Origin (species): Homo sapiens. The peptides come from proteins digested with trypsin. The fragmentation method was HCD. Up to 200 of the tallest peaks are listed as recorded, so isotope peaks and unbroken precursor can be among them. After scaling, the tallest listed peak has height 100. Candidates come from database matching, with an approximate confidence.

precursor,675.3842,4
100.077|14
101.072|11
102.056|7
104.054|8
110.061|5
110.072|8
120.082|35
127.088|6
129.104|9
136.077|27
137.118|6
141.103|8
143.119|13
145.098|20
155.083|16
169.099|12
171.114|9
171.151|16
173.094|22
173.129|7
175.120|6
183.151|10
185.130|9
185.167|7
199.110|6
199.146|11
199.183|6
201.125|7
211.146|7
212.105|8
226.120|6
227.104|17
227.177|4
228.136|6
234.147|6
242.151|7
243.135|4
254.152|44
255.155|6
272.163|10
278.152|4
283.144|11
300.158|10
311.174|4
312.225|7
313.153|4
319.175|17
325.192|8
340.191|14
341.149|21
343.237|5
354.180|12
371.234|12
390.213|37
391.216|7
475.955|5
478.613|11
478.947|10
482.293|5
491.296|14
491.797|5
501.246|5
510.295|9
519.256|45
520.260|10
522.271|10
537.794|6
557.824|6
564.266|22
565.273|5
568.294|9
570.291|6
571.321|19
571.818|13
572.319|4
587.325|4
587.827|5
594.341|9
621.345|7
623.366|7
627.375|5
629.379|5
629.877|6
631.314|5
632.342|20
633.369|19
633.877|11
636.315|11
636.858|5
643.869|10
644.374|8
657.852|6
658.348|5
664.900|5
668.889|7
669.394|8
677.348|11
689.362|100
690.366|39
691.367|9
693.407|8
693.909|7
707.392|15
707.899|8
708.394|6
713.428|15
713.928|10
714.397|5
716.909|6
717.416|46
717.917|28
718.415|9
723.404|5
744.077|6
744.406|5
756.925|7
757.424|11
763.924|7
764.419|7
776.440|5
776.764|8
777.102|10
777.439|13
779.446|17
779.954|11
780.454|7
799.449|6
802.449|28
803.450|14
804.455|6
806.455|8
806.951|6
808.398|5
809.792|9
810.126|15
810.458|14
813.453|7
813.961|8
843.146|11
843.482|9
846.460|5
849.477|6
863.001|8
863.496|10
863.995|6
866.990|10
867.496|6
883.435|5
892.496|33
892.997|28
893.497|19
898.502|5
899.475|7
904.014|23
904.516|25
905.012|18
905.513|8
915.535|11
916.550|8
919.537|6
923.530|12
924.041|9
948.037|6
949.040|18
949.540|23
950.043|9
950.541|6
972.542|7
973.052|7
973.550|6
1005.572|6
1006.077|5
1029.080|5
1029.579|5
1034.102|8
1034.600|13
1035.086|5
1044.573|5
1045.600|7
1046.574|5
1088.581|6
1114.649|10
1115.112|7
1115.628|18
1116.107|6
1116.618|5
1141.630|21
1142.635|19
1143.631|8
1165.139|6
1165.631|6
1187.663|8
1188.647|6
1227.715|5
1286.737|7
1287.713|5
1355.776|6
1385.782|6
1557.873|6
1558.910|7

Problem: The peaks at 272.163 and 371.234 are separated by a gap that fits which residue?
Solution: The interval measures 99.071 and matches valine (V), residue mass 99.068.

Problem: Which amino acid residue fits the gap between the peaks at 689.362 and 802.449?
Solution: The distance between the peaks is 113.087, which fits the residue mass of leucine or isoleucine (L/I), 113.084.

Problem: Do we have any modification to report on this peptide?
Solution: No, none.

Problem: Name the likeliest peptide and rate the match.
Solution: ATVVVGDLHPLRDALPELLGLEAGSR
P(correct): 99%

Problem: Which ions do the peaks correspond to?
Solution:
| m/z | ion |
|---|---|
| 175.120 | y1 |
| 319.175 | y3 |
| 390.213 | y4 |
| 519.256 | y5 |
| 632.342 | y6 |
| 689.362 | y7 |
| 802.449 | y8 |
| 915.535 | y9 |
| 1044.573 | y10 |
| 1141.630 | y11 |
| 571.321 | y11^2 |
| 904.014 | y17^2 |
| 972.542 | y18^2 |
| 1029.080 | y19^2 |
| 1115.112 | y21^2 |
| 776.764 | y22^3 |
| 809.792 | y23^3 |
| 173.094 | b2 |
| 272.163 | b3 |
| 371.234 | b4 |
| 892.496 | b9 |
| 629.877 | b12^2 |
| 1557.873 | b15 |
| 779.446 | b15^2 |
| 949.040 | b18^2 |
| 1005.572 | b19^2 |
| 1034.102 | b20^2 |
| 501.246 | y5-H2O |
| 898.502 | y9-NH3 |
| 155.083 | b2-H2O |
| 254.152 | b3-H2O |
| 714.397 | b14-NH3^2 |
| 145.098 | a2 |
| 343.237 | a4 |
| 143.119 | internal LG-CO |
| 171.114 | internal LG |
| 171.151 | internal VV-CO |
| 173.129 | internal TV-CO |
| 183.151 | internal PL-CO |
| 185.130 | internal AL |
| 199.110 | internal PE-CO |
| 199.146 | internal VV |
| 199.183 | internal LL-CO |
| 201.125 | internal TV |
| 211.146 | internal PL |
| 227.104 | internal PE |
| 227.177 | internal LL |
| 243.135 | internal EL |
| 300.158 | internal DAL |
| 340.191 | internal LPE |
| 510.295 | internal PELLG |
| 102.056 | E immonium |
| 110.072 | H immonium |
| 255.155 | b3-H2O 13C |
| 391.216 | y4 13C |
| 520.260 | y5 13C |
| 571.818 | y11^2 13C |
| 572.319 | y11^2 13C2 |
| 690.366 | y7 13C |
| 691.367 | y7 13C2 |
| 777.102 | y22^3 13C |
| 777.439 | y22^3 13C2 |
| 779.954 | b15^2 13C |
| 780.454 | b15^2 13C2 |
| 803.450 | y8 13C |
| 804.455 | y8 13C2 |
| 810.126 | y23^3 13C |
| 810.458 | y23^3 13C2 |
| 893.497 | b9 13C |
| 904.516 | y17^2 13C |
| 905.012 | y17^2 13C2 |
| 905.513 | y17^2 13C3 |
| 949.540 | b18^2 13C |
| 950.043 | b18^2 13C2 |
| 950.541 | b18^2 13C3 |
| 973.052 | y18^2 13C |
| 973.550 | y18^2 13C2 |
| 1006.077 | b19^2 13C |
| 1029.579 | y19^2 13C |
| 1034.600 | b20^2 13C |
| 1142.635 | y11 13C |
| 1143.631 | y11 13C2 |

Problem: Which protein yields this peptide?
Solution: Ribosome biogenesis protein SLX9 homolog (SLX9, Q9NSI2), residues 137 to 162.

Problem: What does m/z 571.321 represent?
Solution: m/z 571.321 is identified as y11^2, representing the last 11 residues (PELLGLEAGSR), charge 2+.

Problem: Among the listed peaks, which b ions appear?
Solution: b2, b3, b4, b9, b12, b15, b18, b19 and b20.